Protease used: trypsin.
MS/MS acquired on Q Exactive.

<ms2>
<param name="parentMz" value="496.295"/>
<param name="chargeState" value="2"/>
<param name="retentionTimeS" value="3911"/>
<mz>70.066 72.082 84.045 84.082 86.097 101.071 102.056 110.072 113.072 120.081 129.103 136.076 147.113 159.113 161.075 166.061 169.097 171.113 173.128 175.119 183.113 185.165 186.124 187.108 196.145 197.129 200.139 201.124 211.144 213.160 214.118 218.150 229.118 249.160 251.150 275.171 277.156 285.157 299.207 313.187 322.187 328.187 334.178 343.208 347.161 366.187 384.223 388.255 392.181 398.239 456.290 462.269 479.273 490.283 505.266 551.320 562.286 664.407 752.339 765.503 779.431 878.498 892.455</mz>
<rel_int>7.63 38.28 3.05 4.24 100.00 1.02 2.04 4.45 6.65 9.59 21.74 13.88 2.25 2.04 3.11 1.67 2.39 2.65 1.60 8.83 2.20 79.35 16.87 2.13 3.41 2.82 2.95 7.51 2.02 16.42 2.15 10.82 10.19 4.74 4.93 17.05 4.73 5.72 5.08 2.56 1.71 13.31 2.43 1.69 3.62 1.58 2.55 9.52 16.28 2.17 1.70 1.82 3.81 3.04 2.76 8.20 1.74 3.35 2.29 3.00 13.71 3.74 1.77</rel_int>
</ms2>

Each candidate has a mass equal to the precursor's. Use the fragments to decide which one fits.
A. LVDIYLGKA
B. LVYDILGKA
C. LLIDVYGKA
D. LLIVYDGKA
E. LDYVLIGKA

Result: A, LVDIYLGKA. Matched b and y fragment ions: 9 for A, 6 for B, 3 for C, 3 for D and 6 for E.

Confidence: 99%
Fragment annotation: 218.15 -> y_2, 275.17 -> y_3, 388.26 -> y_4, 551.32 -> y_5, 664.41 -> y_6, 779.43 -> y_7, 878.50 -> y_8, 213.16 -> b_2, 328.19 -> b_3, 200.14 -> y_2-H2O, 201.12 -> y_2-NH3, 185.17 -> a_2, 171.11 -> internal LG, 186.12 -> internal GK, 229.12 -> internal DI, 249.16 -> internal IY-CO, 277.16 -> internal IY, 299.21 -> internal LGK, 334.18 -> internal YLG, 392.18 -> internal DIY, 462.27 -> internal YLGK, 505.27 -> internal DIYL, 72.08 -> V immonium, 84.08 -> K-NH3 immonium, 86.10 -> L/I immonium, 136.08 -> Y immonium